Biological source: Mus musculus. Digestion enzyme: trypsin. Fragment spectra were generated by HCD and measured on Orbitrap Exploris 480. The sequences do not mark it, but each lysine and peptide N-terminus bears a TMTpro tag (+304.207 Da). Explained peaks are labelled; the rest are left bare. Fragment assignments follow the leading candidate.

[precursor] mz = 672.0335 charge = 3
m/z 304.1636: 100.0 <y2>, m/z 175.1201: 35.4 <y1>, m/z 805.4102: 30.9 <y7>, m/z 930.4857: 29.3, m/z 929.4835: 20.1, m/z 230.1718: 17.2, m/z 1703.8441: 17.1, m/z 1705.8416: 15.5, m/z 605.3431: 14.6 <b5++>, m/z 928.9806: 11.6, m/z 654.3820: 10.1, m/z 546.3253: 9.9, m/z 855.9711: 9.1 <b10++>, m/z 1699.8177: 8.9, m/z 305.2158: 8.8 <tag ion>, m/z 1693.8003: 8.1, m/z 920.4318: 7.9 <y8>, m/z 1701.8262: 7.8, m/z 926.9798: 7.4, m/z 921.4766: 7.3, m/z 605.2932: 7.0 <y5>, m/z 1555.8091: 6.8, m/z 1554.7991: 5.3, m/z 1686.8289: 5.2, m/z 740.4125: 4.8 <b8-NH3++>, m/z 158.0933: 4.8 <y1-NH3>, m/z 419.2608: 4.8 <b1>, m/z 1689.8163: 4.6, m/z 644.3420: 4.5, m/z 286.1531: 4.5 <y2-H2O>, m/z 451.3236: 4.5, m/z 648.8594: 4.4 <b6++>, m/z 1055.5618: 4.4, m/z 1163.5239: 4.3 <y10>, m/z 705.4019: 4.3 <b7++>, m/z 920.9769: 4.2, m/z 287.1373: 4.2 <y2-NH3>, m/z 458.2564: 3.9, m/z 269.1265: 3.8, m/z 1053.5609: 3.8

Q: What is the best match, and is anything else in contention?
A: NKNEDSLSVDER
Reliability: 99%
Alternatives: nothing close

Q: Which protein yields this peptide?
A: Complement component C6 (C6, E9Q6D8), residues 264 to 275.